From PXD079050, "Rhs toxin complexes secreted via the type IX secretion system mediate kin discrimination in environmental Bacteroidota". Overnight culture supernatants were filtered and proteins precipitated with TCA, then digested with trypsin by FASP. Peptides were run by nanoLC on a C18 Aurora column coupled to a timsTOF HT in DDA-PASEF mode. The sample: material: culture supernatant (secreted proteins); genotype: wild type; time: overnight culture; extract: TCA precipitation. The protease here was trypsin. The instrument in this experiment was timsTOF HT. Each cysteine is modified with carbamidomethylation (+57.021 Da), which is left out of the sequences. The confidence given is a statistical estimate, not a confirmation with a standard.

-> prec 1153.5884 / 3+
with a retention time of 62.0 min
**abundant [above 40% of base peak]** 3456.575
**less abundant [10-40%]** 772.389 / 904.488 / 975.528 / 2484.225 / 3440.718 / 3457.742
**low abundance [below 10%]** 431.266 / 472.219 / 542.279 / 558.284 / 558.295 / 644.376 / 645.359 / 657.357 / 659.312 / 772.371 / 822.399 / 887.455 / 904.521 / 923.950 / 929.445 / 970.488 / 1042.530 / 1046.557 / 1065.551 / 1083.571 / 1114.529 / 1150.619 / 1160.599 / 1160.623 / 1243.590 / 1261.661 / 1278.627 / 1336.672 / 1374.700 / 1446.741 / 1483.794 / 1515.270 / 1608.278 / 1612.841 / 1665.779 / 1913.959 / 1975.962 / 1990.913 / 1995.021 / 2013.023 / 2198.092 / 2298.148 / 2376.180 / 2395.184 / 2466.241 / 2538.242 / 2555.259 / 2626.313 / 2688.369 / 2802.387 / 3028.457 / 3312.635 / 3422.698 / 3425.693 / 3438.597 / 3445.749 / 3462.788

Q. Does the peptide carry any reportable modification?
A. The answer is no.

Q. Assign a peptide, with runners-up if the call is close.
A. INTTQVDPTISSLIEWDVANTNAAPYNVANVK
How sure: high, 99%

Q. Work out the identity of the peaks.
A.
y8	904.488
b23	2484.225
b7	772.389
y9	975.528
b24	2555.259
b6	657.357
y26	2802.387
b10	1083.571
y22	2376.180
y4	431.266
b18	2013.023
b28	3028.457
y11	1160.599
b23-H2O	2466.241
y14	1446.741
y28++	1515.270
y10	1046.557
b24-NH3	2538.242
b14	1483.794
int(PYNVAN)	659.312
b31	3312.635
b17	1913.959
b5	558.284
y6	644.376
b15	1612.841
y12	1261.661
y18	1975.962
b20	2198.092
b18-H2O	1995.021
y8-NH3	887.455
y16-NH3++	822.399
b22-H2O	2395.184
b10-H2O	1065.551
b9	970.488
int(WDVA)	472.219
y17++	923.950